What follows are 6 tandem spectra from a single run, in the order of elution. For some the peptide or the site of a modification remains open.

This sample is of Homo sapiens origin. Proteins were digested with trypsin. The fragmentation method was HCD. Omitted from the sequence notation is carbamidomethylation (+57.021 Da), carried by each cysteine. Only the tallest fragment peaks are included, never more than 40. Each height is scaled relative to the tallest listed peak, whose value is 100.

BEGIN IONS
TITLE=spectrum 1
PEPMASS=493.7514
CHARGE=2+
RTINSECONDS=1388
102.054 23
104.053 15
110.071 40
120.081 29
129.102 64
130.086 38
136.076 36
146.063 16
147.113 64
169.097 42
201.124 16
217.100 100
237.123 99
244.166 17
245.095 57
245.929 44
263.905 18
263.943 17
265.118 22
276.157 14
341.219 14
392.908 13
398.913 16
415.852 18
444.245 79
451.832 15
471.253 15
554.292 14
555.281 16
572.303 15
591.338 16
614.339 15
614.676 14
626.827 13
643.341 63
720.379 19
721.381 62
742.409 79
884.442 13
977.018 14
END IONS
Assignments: y1 (147.113) | y2 (276.157) | y4 (444.245) | y5 (572.303) | y6 (643.341) | y7 (742.409) | b2 (245.095) | y1-H2O (129.102) | y1-NH3 (130.086) | y5-H2O (554.292) | y5-NH3 (555.281) | a2 (217.100) | int(PA) (169.097) | imm. E (102.054) | imm. M (104.053)
Likeliest peptide: (+42.01)-AMVAQPAEK - 99%
Formula: C42H71N11O14S; Bond coverage: 6 of 8; Protein's organism: Homo sapiens; Stretches of unproven order: A1-M2, P6-A7

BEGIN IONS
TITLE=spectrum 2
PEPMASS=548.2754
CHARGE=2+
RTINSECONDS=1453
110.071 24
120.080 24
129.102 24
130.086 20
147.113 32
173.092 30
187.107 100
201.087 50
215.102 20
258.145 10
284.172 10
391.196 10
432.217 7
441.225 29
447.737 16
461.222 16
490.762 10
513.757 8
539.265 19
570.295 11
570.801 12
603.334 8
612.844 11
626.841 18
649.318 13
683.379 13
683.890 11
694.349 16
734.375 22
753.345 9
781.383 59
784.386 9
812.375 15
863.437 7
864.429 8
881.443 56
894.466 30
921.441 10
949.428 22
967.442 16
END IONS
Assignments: y1 (147.113) | y2 (284.172) | y4 (603.334) | y5 (734.375) | y6 (881.443) | y6++ (441.225) | y7++ (490.762) | b2 (215.102) | b5 (649.318) | b6 (812.375) | b7 (949.428) | y1-H2O (129.102) | y1-NH3 (130.086) | a2 (187.107) | a7 (921.441) | prec-H2O++ (539.265) | imm. H (110.071) | imm. F (120.080)
Likeliest peptide: DVFMRYHK - 99%
Formula: C50H74N14O12S; Bond coverage: 7 of 7; Protein's organism: Homo sapiens; Stretches of unproven order: none

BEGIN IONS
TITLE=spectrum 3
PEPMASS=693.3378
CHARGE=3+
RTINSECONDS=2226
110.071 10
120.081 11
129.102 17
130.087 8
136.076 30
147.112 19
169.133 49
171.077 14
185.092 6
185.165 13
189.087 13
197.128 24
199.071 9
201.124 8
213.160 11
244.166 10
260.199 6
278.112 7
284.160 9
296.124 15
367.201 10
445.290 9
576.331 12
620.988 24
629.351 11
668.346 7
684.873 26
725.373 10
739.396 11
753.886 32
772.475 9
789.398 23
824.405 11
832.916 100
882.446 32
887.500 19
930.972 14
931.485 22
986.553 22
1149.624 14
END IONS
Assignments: y1 (147.112) | y2 (260.199) | y6 (772.475) | y7 (887.500) | y8 (986.553) | y9 (1149.624) | y11++ (668.346) | y12++ (725.373) | y13++ (753.886) | y14++ (789.398) | y15++ (832.916) | y16++ (882.446) | y17++ (930.972) | y17+++ (620.988) | y1-H2O (129.102) | y1-NH3 (130.087) | y15-NH3++ (824.405) | b2-H2O (199.071) | b3-H2O (296.124) | a2 (189.087) | int(PV-CO) (169.133) | int(SP) (185.092) | int(PV) (197.128) | int(SPV) (284.160) | imm. Y (136.076)
Likeliest peptide: ESPVSAGNDAYVDLDRQLK selected as M+1 - 90%
Formula: C88H141N25O33; Bond coverage: 13 of 18; Protein's organism: Homo sapiens; Stretches of unproven order: E1-S2, D9-A10, L14-Q17

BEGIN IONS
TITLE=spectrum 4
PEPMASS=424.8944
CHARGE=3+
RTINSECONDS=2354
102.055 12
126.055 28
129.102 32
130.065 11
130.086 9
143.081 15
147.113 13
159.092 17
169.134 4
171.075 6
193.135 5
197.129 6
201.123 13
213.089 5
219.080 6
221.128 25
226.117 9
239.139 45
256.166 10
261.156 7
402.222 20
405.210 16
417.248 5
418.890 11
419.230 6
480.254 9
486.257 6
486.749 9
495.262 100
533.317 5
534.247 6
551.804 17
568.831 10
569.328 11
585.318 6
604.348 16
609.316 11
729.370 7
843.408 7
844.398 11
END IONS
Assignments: y1 (147.113) | y2 (261.156) | y4 (405.210) | y5 (534.247) | y7++ (402.222) | y8++ (495.262) | y9++ (551.804) | b1 (171.075) | y1-H2O (129.102) | y1-NH3 (130.086) | y8-H2O++ (486.257) | y8-NH3++ (486.749) | b4-NH3 (609.316) | a1 (143.081) | a2 (256.166) | prec-H2O+++ (418.890) | int(WRIE) (585.318) | imm. E (102.055) | imm. W (159.092)
Likeliest peptide: (+42.01)-QIWRIEGSNK - 99%
Formula: C56H89N17O17; Bond coverage: 7 of 9; Protein's organism: Homo sapiens; Stretches of unproven order: R4-I5, G7-S8

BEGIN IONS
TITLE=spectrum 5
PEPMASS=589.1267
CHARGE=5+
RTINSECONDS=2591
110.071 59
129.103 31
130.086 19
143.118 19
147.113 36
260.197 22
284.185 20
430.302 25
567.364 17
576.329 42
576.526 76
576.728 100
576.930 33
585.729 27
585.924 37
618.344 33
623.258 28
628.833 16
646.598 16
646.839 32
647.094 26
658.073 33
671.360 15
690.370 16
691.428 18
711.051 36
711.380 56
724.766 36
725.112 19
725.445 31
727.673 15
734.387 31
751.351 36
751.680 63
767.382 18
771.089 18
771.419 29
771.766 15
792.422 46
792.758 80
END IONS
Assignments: y1 (147.113) | y2 (260.197) | y4 (430.302) | y5 (567.364) | y5++ (284.185) | y18+++ (658.073) | y20+++ (724.766) | b5 (623.258) | b19+++ (711.051) | b21+++ (792.422) | y1-H2O (129.103) | y1-NH3 (130.086) | prec-CH4SO^5 (576.329) | prec-NH3^5 (585.729) | imm. H (110.071) | prec-CH4SO^5 isotope (576.526) | prec-CH4SO^5 2nd isotope (576.728) | prec-CH4SO^5 3rd isotope (576.930) | b19+++ isotope (711.380) | b21+++ isotope (792.758)
Likeliest peptide: RYMDGM(+15.99)TVGVVRQVRPIVGPFHAVLK - 80%; else RYM(+15.99)DGMTVGVVRQVRPIVGPFHAVLK - 10%
Localization is not certain.
Protein's organism: Homo sapiens

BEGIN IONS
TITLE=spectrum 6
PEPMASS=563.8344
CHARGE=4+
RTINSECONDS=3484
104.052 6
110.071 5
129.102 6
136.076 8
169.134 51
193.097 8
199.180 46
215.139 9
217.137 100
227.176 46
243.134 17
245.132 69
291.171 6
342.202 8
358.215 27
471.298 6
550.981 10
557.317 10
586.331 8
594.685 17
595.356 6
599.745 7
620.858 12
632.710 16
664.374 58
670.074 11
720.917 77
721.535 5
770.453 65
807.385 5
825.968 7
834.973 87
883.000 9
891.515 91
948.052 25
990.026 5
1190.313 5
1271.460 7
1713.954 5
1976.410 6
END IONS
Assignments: y5 (586.331) | y11++ (620.858) | y12++ (664.374) | y13++ (720.917) | y14++ (770.453) | y15++ (834.973) | y16++ (891.515) | y16+++ (594.685) | y17++ (948.052) | y18+++ (670.074) | b2 (245.132) | b3 (358.215) | b4 (471.298) | y1-H2O (129.102) | y15-H2O++ (825.968) | y16-NH3++ (883.000) | a2 (217.137) | int(LL-CO) (199.180) | int(LE-CO) (215.139) | int(LL) (227.176) | int(LE) (243.134) | int(LEV) (342.202) | imm. M (104.052)
Likeliest peptide: LMLLLEVISGERLAKPERGK - 90%
Formula: C100H178N28O28S; Bond coverage: 9 of 19; Protein's organism: Homo sapiens; Stretches of unproven order: L1-M2, G10-K15, P16-K20